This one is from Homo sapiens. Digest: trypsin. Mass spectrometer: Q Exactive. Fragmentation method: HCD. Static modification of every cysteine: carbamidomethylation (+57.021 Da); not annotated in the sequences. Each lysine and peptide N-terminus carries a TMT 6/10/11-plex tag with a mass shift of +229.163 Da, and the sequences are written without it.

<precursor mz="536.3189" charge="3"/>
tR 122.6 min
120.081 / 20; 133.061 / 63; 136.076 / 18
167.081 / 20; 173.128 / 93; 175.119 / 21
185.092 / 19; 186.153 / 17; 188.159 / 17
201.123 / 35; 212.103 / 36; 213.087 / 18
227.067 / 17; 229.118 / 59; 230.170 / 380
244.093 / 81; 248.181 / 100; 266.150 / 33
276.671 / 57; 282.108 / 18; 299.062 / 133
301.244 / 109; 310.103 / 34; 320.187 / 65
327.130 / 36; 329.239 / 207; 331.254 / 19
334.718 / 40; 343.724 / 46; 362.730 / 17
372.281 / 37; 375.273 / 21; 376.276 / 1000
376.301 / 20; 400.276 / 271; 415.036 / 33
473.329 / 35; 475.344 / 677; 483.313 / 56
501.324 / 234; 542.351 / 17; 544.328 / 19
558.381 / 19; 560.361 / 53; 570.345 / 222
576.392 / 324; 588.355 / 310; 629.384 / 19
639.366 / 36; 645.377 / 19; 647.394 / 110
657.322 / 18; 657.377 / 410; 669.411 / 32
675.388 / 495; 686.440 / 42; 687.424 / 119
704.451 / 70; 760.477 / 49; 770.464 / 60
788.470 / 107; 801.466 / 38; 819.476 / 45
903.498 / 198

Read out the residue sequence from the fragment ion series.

From precursor m/z 536.3189 and charge 3+, the neutral mass comes to 1605.935 Da.

y series, read from the C-terminus, beginning at water plus a proton (19.018):
y1 376.276: +357.258 = K(+229.16)
y2 475.344: +99.068 = V
y3 576.392: +101.048 = T
y4 704.451: +128.059 = Q
y5 819.476: +115.025 = D
Mass difference, last y ion to MH+: 787.47 = an open gap

The b ions, taken from the N-terminus, build up from a proton (1.007):
b1 329.239: +328.232 = V with the terminal +229.16
b2 400.276: +71.037 = A
b3 501.324: +101.048 = T
b4 588.355: +87.031 = S
b5 675.388: +87.033 = S
b6 788.470: +113.082 = L/I
b7 903.498: +115.028 = D

VATSSLDQTVK matches; calculated mass 1605.934 Da. The masses do not tell L from I, so that choice is not read from the ladders.

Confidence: almost certain, 99%
Peak labels:
* 376.276 = y1
* 475.344 = y2
* 576.392 = y3
* 704.451 = y4
* 819.476 = y5
* 329.239 = b1
* 400.276 = b2
* 501.324 = b3
* 588.355 = b4
* 675.388 = b5
* 788.470 = b6
* 903.498 = b7
* 558.381 = y3-H2O
* 686.440 = y4-H2O
* 687.424 = y4-NH3
* 343.724 = y4-H2O^2
* 801.466 = y5-H2O
* 483.313 = b3-H2O
* 570.345 = b4-H2O
* 657.377 = b5-H2O
* 770.464 = b6-H2O
* 301.244 = a1
* 372.281 = a2
* 473.329 = a3
* 560.361 = a4
* 647.394 = a5
* 760.477 = a6
* 173.128 = int. SL-CO
* 201.123 = int. SL
* 229.118 = int. LD
* 244.093 = int. DQ
* 230.170 = whole tag